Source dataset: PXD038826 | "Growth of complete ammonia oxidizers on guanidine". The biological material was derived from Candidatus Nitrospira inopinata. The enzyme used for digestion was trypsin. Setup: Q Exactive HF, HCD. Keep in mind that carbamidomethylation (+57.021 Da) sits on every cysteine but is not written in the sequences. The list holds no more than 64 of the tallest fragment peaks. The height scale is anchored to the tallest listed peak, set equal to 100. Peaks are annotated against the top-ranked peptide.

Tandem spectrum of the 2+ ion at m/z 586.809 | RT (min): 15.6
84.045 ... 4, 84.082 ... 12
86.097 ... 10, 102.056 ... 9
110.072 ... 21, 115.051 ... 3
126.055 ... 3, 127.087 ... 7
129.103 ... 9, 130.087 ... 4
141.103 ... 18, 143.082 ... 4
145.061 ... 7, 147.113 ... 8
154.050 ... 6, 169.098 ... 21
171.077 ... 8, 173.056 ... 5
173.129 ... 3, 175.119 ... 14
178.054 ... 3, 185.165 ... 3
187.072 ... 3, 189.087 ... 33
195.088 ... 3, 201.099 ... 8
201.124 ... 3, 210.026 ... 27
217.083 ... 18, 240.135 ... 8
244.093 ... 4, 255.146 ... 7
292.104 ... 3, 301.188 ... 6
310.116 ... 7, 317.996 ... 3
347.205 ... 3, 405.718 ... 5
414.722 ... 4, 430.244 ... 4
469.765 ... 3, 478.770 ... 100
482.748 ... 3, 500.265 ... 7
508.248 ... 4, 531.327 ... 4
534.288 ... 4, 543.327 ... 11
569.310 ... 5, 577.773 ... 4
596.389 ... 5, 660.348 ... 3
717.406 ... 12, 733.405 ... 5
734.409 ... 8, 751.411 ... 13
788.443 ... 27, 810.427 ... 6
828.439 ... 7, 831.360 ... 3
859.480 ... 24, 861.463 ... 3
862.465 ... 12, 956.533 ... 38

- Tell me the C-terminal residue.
  K = lysine.

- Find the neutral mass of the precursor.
  Applying (m/z − 1.00728) × 2 yields 1171.603 Da.

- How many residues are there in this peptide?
  It contains 10 residues.

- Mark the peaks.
  m/z 147.11: y1 +K
m/z 531.33: y4 +RVE
m/z 717.41: y5 +W
m/z 788.44: y6 +A
m/z 859.48: y7 +A
m/z 430.24: y7++
m/z 956.53: y8 +P
m/z 478.77: y8++
m/z 217.08: b2 +SE
m/z 129.10: y1-H2O
m/z 130.09: y1-NH3
m/z 469.77: y8-H2O++
m/z 534.29: y9-H2O++
m/z 189.09: a2
m/z 141.10: internal PA-CO
m/z 143.08: internal AA
m/z 169.10: internal PA
m/z 240.14: internal PAA
m/z 84.05: imm E-H2O
m/z 84.08: imm K-NH3
m/z 102.06: imm E

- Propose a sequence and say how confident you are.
  - SEPAAWRVEK (99%)

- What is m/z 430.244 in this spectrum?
  The peak at m/z 430.244 is the ion y7++, which here means the last 7 residues (AAWRVEK), charge 2+.